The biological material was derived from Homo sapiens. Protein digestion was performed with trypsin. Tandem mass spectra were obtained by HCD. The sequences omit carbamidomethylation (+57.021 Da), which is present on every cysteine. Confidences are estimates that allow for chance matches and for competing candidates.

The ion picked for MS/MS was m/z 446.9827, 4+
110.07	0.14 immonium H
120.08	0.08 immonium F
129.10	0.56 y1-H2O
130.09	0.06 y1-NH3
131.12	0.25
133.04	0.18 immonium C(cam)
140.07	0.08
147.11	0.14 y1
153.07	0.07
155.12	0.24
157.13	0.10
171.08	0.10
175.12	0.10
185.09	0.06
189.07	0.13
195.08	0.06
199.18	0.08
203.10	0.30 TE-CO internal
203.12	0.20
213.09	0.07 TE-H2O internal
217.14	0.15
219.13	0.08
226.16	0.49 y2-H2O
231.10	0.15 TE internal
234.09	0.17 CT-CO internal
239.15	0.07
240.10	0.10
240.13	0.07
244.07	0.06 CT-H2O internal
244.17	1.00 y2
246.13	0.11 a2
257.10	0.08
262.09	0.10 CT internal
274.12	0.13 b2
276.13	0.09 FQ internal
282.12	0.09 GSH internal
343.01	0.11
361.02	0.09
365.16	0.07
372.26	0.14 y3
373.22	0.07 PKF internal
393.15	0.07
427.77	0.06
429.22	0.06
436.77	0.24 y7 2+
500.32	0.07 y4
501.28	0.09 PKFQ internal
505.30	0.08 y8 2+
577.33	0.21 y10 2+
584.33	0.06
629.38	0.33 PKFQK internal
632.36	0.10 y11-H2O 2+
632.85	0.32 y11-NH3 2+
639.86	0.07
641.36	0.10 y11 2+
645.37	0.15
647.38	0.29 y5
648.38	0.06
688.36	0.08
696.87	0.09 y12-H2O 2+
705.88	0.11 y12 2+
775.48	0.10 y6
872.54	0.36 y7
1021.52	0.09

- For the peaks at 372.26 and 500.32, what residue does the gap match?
  Peak-to-peak difference 128.06; matches glutamine (Q), residue mass 128.06.

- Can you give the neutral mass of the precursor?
  By the relation M = (m/z − 1.00728) × 4, M is 1783.902 Da.

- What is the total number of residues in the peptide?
  Length: 15 residues.

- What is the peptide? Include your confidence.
  LCTEQGSHPKFQKPK (99%)